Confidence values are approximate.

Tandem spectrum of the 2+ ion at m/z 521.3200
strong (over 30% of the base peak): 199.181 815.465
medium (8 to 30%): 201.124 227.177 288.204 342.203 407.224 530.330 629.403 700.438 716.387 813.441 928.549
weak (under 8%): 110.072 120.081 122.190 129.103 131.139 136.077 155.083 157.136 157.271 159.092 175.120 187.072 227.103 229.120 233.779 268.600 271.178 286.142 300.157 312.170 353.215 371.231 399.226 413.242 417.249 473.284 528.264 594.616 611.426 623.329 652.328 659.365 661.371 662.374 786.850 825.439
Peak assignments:
175.120 y1
187.072 DA internal
199.181 a2
201.124 LD-CO internal
227.177 b2
229.120 LD internal
271.178 y2-NH3
286.142 DAV internal
288.204 y2
300.157 LDA internal
342.203 b3
399.226 y7-H2O(2+)
413.242 b4
417.249 y3
530.330 y4
629.403 y5
700.438 y6
815.465 y7
928.549 y8
Suggested sequence: ILDAVIELR, 99%
PTMs: none
Elemental formula: C47H84N12O14
Calculated mass: 1040.6230 Da
Error: +2.4 ppm
Matched intensity: 72%
Cleavages seen: 8 of 8
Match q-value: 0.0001
From protein: Coenzyme A biosynthesis bifunctional protein CoaBC (coaBC, A0A1M6BQP6)

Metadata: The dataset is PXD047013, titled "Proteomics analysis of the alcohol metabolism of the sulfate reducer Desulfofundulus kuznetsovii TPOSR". The sample under study is from Desulfofundulus sp. TPOSR. Recorded for this sample: strain: TPOSR (DSM 110707); genome: GCF_011393055.1; material: cells; treatment: lactate (20 mM) as electron donor; time: mid-exponential phase. The enzyme used for digestion was trypsin. Acquisition: HCD on Orbitrap Exploris 480.